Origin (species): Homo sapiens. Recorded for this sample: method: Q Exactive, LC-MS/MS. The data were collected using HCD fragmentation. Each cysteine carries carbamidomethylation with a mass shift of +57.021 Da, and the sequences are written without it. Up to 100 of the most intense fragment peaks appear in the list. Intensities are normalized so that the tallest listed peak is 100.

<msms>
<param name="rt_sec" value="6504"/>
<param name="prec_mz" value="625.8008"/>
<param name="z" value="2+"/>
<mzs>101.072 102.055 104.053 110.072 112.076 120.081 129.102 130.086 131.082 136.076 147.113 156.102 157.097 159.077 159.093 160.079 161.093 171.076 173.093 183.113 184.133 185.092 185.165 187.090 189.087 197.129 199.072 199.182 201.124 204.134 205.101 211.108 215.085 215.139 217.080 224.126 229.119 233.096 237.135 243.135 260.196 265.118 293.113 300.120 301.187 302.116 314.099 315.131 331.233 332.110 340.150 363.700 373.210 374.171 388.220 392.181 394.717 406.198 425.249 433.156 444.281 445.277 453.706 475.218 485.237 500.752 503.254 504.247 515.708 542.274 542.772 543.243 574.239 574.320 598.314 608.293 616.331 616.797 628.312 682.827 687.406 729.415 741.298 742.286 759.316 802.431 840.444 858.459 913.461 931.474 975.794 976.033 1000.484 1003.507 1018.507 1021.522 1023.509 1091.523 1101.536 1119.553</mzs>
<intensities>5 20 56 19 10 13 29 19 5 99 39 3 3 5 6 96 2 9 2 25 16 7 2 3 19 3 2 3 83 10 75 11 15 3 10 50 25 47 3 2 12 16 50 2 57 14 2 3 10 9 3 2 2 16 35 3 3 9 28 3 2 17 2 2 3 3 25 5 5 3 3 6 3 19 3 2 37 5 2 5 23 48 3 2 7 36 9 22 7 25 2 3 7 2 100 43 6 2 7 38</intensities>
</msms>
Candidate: MTSEDLENALK
Probability: 99%
Not ruled out: none
PTMs: none
Mass error: +0.8 ppm
Bond coverage: 10 of 10
Fragment annotation: 147.113 -> y1; 260.196 -> y2; 331.233 -> y3; 445.277 -> y4; 574.320 -> y5; 687.406 -> y6; 802.431 -> y7; 931.474 -> y8; 1018.507 -> y9; 1119.553 -> y10; 233.096 -> b2; 129.102 -> y1-H2O; 130.086 -> y1-NH3; 913.461 -> y8-H2O; 500.752 -> y9-H2O 2+; 1101.536 -> y10-H2O; 215.085 -> b2-H2O; 302.116 -> b3-H2O; 205.101 -> a2; 616.797 -> precursor-H2O 2+; 314.099 -> int. SED-H2O; 315.131 -> int. ENA; 332.110 -> int. SED; 433.156 -> int. TSED; 102.055 -> Imm-E; 104.053 -> Imm-M